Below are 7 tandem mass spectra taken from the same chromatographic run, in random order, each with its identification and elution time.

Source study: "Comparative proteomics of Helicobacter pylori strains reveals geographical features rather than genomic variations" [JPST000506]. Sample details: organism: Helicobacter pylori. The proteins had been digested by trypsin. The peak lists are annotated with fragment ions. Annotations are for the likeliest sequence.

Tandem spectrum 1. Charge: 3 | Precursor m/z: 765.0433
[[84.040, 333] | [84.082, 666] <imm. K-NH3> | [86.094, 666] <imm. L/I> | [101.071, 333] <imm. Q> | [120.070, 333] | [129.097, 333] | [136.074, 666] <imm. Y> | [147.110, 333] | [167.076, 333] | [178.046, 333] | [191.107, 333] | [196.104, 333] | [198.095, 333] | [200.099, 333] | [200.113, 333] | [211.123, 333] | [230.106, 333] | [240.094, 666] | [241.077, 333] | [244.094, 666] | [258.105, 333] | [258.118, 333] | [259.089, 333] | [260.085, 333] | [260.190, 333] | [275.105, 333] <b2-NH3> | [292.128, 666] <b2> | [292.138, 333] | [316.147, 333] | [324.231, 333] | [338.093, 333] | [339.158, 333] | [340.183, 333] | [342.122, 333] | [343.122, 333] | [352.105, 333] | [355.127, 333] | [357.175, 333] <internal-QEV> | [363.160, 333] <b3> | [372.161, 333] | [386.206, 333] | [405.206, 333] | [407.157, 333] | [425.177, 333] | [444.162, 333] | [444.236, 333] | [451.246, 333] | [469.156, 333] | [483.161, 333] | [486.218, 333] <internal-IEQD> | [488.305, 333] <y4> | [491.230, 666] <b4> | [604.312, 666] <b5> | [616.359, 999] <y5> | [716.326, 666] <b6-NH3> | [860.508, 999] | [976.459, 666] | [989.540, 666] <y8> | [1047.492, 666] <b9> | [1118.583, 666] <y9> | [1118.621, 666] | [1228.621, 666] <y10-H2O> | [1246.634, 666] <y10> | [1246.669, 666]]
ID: YQAQIEQDAQEEMIQEVLK (prob. 90%)
RT: 61.1 min

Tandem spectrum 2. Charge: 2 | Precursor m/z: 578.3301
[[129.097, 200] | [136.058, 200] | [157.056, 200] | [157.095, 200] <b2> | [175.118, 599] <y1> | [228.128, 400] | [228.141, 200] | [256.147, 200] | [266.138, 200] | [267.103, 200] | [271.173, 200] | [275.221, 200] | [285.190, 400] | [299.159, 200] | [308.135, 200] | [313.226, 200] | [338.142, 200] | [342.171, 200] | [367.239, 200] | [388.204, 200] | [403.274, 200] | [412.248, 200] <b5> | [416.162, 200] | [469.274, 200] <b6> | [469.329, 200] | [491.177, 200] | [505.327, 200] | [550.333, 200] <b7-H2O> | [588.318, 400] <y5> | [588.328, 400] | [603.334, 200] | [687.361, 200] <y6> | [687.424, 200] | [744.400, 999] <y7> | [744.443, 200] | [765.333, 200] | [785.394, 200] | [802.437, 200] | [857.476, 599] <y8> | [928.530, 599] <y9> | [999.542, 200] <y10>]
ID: VGAAIGVGQLDR (prob. 99%)
RT: 38.6 min

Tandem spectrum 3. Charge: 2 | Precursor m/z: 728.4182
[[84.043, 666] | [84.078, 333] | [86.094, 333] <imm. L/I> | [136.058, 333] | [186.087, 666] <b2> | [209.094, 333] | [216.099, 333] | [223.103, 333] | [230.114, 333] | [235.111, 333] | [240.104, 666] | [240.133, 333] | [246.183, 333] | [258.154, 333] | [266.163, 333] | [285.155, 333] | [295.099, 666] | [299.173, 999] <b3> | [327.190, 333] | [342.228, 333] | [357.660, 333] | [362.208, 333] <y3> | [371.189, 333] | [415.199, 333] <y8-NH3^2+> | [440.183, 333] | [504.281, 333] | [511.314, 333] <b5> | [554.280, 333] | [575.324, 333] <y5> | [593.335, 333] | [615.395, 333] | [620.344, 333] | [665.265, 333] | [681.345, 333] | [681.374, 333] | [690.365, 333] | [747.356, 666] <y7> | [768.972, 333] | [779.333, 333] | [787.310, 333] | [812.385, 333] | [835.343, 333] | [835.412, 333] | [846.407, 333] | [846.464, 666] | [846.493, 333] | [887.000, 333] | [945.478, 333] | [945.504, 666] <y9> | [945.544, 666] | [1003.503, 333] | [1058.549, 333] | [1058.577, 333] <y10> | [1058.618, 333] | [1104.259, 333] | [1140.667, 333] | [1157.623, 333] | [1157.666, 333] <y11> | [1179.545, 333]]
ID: NAIVLVVGDVNSQK (prob. 99%)
RT: 48.5 min

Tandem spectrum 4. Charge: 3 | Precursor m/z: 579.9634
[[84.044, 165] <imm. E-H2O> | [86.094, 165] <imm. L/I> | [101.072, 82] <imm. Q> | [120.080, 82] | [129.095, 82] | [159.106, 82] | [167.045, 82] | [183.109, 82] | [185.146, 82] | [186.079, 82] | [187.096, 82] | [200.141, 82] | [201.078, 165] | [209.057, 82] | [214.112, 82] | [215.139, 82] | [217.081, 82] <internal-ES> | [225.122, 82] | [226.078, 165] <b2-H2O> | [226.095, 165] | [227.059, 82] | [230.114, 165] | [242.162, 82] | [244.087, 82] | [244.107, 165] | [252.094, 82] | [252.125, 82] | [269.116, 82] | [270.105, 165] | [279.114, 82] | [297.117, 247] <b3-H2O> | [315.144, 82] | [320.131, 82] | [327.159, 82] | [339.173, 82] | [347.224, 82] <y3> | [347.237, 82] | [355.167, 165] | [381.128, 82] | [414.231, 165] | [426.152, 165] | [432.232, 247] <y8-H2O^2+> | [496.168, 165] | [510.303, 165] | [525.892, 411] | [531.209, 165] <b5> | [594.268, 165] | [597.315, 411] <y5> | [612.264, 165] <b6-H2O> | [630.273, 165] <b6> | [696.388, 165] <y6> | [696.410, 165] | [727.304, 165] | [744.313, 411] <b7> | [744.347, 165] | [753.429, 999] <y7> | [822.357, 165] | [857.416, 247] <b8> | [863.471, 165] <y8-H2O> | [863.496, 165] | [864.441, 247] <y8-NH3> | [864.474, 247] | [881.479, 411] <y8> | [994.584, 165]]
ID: ENAESVNLQGVSYSLK (prob. 99%)
RT: 46.7 min

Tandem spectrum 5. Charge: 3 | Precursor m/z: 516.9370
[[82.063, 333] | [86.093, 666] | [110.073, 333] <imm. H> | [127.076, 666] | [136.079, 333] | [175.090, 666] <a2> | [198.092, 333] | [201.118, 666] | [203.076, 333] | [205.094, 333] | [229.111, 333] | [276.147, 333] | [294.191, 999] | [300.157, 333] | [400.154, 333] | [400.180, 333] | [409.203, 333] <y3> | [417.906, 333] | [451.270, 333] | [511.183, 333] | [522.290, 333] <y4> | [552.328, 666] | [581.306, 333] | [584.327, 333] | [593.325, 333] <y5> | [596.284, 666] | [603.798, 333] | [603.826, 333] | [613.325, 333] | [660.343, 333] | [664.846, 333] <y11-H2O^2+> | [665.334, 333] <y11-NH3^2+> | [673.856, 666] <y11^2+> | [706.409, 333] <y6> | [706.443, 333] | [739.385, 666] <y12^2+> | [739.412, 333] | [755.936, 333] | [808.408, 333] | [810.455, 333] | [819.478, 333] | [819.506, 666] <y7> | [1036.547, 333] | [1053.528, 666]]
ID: AMQDFHLIALDFK (prob. 99%)
RT: 61.7 min

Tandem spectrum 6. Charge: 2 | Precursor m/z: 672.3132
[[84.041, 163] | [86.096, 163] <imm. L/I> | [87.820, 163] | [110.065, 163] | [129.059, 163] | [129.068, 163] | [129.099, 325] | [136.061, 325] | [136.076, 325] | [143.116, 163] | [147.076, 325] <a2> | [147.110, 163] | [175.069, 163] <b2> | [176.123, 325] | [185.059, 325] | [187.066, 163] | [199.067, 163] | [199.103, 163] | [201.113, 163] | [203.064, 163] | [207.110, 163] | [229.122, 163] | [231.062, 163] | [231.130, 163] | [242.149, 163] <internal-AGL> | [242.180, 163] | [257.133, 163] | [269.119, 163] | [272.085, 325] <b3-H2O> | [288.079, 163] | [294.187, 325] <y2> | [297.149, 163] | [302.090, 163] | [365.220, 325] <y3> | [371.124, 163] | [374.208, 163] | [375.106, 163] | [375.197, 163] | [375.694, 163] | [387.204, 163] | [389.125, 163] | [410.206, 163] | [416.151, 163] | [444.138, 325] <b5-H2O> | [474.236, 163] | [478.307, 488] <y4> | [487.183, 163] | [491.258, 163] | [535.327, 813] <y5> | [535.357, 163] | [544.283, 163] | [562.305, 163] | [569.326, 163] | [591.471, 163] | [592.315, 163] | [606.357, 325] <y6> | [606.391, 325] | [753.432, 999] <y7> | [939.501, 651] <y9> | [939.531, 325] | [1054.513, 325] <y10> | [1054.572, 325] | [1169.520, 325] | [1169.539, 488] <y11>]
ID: SSDDGEFAGLAFK (prob. 99%)
RT: 50.4 min

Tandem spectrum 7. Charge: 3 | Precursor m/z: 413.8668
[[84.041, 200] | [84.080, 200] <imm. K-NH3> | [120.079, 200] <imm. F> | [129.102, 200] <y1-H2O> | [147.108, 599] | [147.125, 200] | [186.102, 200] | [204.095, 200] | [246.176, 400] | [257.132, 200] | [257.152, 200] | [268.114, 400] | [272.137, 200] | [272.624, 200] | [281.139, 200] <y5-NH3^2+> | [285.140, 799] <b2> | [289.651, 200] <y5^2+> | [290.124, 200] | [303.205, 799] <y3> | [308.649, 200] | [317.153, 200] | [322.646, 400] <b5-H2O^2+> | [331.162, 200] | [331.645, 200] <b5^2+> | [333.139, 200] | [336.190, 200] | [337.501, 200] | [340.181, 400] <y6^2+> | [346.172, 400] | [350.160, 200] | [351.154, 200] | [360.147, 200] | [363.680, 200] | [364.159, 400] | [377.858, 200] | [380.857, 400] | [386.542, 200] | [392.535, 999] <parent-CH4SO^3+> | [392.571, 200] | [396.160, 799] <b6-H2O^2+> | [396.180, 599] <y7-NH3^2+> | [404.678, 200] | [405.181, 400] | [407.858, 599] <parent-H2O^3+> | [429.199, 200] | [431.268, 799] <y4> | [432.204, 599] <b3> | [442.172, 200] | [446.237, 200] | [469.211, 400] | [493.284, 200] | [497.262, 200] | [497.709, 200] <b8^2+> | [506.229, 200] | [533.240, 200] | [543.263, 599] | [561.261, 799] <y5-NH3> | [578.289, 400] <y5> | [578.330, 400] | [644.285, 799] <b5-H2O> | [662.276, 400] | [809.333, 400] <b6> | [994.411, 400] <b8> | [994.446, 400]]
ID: FHFETM[Oxidation]QGVK (prob. 98%)
RT: 32.4 min